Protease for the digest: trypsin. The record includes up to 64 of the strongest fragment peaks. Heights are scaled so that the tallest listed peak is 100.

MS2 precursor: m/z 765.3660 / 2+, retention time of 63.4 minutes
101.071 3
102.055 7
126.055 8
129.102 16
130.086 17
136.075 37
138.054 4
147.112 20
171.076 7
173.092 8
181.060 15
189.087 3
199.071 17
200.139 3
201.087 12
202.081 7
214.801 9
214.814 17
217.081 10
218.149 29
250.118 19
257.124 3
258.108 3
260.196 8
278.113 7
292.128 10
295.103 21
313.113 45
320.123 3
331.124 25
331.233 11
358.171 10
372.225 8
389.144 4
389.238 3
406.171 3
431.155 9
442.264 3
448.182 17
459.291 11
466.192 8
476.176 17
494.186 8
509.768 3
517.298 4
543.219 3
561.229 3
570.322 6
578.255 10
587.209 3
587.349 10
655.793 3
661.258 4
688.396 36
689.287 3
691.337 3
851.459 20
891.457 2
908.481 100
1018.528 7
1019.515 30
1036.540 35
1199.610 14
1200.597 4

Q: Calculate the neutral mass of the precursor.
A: 1528.717 Da [(m/z − 1.00728) × 2].

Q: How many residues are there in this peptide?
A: Length: 13 residues.

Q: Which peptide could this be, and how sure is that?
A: {"ESNYQGYTQQIAK": "very strong, 99%"}

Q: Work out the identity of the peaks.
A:
mz,ion
101.071,imm Q
102.055,a_1
129.102,y_1-H2O
130.086,y_1-NH3
136.075,imm Y
147.112,y_1
189.087,a_2
199.071,b_2-H2O
200.139,y_2-H2O
202.081,int SN
217.081,b_2
218.149,y_2
250.118,int NY-CO
257.124,int QQ
278.113,int NY
292.128,int YQ
313.113,b_3-H2O
331.124,b_3
331.233,y_3
358.171,int TQQ
406.171,int NYQ
442.264,y_4-NH3
459.291,y_4
466.192,a_4
476.176,b_4-H2O
494.186,b_4
509.768,y_9-H2O++
570.322,y_5-NH3
587.349,y_5
661.258,b_6-H2O
688.396,y_6
851.459,y_7
891.457,y_8-NH3
908.481,y_8
1018.528,y_9-H2O
1019.515,y_9-NH3
1036.540,y_9
1199.610,y_10

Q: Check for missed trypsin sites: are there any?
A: There are none.